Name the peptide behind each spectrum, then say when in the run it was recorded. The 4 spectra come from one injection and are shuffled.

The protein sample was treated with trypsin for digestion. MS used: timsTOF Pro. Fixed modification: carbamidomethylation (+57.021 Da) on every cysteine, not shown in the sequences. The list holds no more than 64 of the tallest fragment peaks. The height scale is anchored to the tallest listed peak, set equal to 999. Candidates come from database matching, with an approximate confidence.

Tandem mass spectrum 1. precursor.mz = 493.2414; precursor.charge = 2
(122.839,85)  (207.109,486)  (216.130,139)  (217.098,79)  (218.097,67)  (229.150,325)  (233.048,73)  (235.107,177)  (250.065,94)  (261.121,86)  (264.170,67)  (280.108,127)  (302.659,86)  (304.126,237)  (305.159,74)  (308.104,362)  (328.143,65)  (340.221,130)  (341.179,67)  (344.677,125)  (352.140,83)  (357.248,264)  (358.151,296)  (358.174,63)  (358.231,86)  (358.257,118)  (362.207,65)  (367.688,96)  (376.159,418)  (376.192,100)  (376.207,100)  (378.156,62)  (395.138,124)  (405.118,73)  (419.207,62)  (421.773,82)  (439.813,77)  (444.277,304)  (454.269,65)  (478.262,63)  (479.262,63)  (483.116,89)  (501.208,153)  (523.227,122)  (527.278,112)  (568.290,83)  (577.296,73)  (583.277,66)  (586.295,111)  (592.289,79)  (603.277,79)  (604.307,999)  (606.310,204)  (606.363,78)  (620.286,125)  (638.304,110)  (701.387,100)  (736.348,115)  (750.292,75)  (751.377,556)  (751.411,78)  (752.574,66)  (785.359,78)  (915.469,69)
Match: SFFCSKPL 98%
Marked peaks: y5 604.307, y6 751.377, a2 207.109, internal FC 308.104, y2 229.150, y4 444.277, y3 357.248, b2 235.107, y3-NH3 340.221, internal FC-CO 280.108, internal FCS 395.138, y5-H2O 586.295, y6++ 376.192, y5++ 302.659, b2-H2O 217.098
RT (min): 47.5

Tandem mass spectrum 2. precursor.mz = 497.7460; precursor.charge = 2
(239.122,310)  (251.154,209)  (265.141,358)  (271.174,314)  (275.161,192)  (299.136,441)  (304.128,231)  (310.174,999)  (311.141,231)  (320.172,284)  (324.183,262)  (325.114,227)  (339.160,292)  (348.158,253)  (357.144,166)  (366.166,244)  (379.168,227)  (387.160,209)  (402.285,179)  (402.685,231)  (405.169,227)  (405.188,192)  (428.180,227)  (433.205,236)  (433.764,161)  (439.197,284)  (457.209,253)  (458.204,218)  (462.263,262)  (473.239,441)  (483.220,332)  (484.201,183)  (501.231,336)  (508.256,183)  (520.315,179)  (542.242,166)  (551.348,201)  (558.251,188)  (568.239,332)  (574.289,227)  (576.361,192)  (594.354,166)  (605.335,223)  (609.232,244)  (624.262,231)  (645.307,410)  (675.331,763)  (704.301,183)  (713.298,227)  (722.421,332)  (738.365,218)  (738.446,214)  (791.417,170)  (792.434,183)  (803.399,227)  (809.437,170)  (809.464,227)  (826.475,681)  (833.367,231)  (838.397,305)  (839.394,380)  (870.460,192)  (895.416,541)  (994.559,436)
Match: VGYTTYYK 99%
Marked peaks: y2 310.174, y5 675.331, y7 895.416, y3 473.239, y6 838.397, y4 574.289
RT (min): 25.1

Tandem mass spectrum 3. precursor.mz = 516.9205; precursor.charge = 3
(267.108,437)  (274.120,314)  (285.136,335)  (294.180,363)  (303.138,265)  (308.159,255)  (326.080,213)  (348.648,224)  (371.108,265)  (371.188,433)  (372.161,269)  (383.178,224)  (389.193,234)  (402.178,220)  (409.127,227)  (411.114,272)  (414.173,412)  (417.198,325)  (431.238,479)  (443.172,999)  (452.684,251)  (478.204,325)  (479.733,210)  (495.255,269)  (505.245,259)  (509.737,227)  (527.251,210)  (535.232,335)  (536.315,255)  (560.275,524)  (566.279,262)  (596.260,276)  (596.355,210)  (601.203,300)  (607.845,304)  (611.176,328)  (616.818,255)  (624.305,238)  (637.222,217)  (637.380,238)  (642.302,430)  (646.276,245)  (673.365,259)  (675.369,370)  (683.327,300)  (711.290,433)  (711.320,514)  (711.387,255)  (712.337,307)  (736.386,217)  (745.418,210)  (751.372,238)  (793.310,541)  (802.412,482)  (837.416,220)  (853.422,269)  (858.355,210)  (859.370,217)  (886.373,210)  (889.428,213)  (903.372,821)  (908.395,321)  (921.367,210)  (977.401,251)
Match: ESTVKDSELEHFK 99%
Marked peaks: y4 560.275, y6 802.412, y3 431.238, b6-H2O 642.302, y2 294.180, b4 417.198, y5 673.365, b8-NH3 859.370, y7 889.428
RT (min): 21.5

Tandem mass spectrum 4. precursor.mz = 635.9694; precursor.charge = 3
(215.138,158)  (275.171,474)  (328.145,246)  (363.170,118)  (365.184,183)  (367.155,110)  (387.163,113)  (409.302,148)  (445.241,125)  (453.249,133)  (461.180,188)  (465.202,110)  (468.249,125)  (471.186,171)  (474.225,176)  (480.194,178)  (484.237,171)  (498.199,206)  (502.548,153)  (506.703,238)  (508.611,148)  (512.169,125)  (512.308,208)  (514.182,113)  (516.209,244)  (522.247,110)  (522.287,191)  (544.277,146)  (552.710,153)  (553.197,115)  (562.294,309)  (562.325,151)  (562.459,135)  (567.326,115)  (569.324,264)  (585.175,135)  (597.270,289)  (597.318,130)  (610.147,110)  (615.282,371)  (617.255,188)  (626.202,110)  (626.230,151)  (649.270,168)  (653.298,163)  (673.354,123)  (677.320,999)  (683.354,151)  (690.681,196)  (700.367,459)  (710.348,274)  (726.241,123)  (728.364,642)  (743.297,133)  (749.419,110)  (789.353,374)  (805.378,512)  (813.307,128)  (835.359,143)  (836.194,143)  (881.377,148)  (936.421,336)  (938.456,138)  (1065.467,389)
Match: MGPTEVLIEMQDWTGAK 99%
Marked peaks: y6 677.320, b7 728.364, y7 805.378, y3 275.171, a7 700.367, y9 1065.467, b6 615.282, y8 936.421, y5 562.294, b6-H2O 597.270, b7-H2O 710.348, b5 516.209, b5-H2O 498.199, y5-H2O 544.277, b4 387.163
RT (min): 88.7